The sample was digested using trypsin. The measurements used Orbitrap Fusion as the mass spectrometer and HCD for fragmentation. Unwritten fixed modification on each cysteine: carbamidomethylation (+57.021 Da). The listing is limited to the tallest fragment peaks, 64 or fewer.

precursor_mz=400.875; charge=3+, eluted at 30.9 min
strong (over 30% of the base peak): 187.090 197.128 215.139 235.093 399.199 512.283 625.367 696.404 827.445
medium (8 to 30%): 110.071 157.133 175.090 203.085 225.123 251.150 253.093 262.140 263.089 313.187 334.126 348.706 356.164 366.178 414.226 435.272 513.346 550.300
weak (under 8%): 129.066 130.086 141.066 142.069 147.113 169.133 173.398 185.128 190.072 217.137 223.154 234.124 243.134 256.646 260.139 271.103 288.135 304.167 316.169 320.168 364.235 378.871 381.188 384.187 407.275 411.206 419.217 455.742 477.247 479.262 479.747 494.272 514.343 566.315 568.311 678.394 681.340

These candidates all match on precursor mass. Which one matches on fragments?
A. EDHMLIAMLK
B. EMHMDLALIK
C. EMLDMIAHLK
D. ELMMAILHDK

Candidate D: ELMMAILHDK. Matched b and y ions: 1 for A, 1 for B, 3 for C and 13 for D.

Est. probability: 0.99
Fragment assignments: [(110.071, "Imm-H"), (130.086, "y1-NH3+"), (147.113, "y1+"), (157.133, "internal AI-CO"), (175.090, "internal MA-CO"), (185.128, "internal AI"), (203.085, "internal MA"), (215.139, "a2+"), (223.154, "internal LH-CO"), (225.123, "b2-H2O+"), (235.093, "internal MM-CO"), (243.134, "b2+"), (251.150, "internal LH"), (253.093, "internal HD"), (256.646, "y4++"), (262.140, "y2+"), (263.089, "internal MM"), (313.187, "y5++"), (316.169, "internal MAI"), (320.168, "y8+++"), (334.126, "internal MMA"), (348.706, "y6++"), (356.164, "b3-H2O+"), (364.235, "internal ILH"), (366.178, "internal LHD"), (381.188, "y3-H2O+"), (399.199, "y3+"), (414.226, "y7++"), (435.272, "internal AILH"), (479.262, "internal ILHD"), (479.747, "y8++"), (494.272, "y4-H2O+"), (512.283, "y4+"), (625.367, "y5+"), (678.394, "y6-H2O+"), (696.404, "y6+"), (827.445, "y7+")]